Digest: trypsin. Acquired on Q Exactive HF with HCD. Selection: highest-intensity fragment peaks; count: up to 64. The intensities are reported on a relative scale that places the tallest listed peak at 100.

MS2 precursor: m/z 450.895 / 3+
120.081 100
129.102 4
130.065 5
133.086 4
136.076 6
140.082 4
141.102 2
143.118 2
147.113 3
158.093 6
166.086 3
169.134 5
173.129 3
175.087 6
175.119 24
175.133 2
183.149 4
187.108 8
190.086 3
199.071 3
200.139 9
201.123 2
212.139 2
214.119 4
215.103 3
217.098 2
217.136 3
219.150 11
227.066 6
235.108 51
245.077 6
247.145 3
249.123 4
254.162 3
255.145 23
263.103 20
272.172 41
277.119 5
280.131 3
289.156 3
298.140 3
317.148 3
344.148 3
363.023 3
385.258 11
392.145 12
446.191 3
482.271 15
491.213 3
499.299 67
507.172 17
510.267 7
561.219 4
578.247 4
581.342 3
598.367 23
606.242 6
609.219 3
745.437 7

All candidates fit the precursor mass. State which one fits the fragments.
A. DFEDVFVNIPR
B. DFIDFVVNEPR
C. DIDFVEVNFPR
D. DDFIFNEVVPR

Candidate A.

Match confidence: confident
Ion assignments: 175.119 -> y1 | 272.172 -> y2 | 385.258 -> y3 | 499.299 -> y4 | 598.367 -> y5 | 745.437 -> y6 | 263.103 -> b2 | 392.145 -> b3 | 507.172 -> b4 | 606.242 -> b5 | 158.093 -> y1-NH3 | 254.162 -> y2-H2O | 255.145 -> y2-NH3 | 482.271 -> y4-NH3 | 581.342 -> y5-NH3 | 235.108 -> a2 | 578.247 -> a5 | 187.108 -> DV-CO internal | 214.119 -> VN internal | 215.103 -> DV internal | 219.150 -> VF-CO internal | 227.066 -> ED-H2O internal | 245.077 -> ED internal | 247.145 -> VF internal | 249.123 -> FE-CO internal | 277.119 -> FE internal | 344.148 -> EDV internal | 491.213 -> FEDV internal | 120.081 -> imm F